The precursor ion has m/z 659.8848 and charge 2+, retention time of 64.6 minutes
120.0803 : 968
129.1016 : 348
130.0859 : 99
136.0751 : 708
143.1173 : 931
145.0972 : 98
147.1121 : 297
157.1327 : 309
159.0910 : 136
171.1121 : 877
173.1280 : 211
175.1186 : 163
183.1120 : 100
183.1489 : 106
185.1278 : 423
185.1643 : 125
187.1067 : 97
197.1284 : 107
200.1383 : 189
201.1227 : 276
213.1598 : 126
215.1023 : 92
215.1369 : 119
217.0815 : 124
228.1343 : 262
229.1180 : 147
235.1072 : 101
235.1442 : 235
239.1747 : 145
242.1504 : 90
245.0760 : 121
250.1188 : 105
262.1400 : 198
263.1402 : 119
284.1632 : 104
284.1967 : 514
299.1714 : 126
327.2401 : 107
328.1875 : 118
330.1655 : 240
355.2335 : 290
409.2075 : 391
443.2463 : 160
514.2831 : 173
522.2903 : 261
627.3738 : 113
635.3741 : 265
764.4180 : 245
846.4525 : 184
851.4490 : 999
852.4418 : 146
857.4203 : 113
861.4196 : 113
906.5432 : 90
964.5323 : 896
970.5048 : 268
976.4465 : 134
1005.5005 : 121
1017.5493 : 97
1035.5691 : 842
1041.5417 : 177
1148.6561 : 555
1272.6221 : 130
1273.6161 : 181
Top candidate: AVLALSELLFDK [confident]
Monoisotopic mass: 1317.7544 Da; Explained intensity: 67%; Cleavages seen: 10 of 11; Observed mass: 1317.755 Da; Order taken from the database: A1-V2
Labelled peaks: imm. F 120.0803, y(1)-H2O 129.1016, y(1)-NH3 130.0859, a(2) 143.1173, y(1) 147.1121, internal LA-CO 157.1327, b(2) 171.1121, internal LS-CO 173.1280, internal LS-H2O 183.1120, internal LA 185.1278, internal VL-CO 185.1643, internal LS 201.1227, internal VL 213.1598, internal SE 217.0815, y(2) 262.1400, b(3) 284.1967, a(4) 327.2401, internal LSE 330.1655, b(4) 355.2335, y(3) 409.2075, internal LSEL 443.2463, y(4) 522.2903, y(5) 635.3741, y(6) 764.4180, y(7) 851.4490, y(8) 964.5323, y(9) 1035.5691, y(10) 1148.6561

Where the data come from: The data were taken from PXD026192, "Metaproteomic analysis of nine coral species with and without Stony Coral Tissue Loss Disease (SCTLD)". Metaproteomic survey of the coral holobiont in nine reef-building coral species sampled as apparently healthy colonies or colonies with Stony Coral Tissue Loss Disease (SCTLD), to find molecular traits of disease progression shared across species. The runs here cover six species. Experimental condition: organism: Dichocoenia stokesii; material: coral nubbin (tissue with skeleton). The protease used was trypsin. Instrument of acquisition: Orbitrap Fusion Lumos.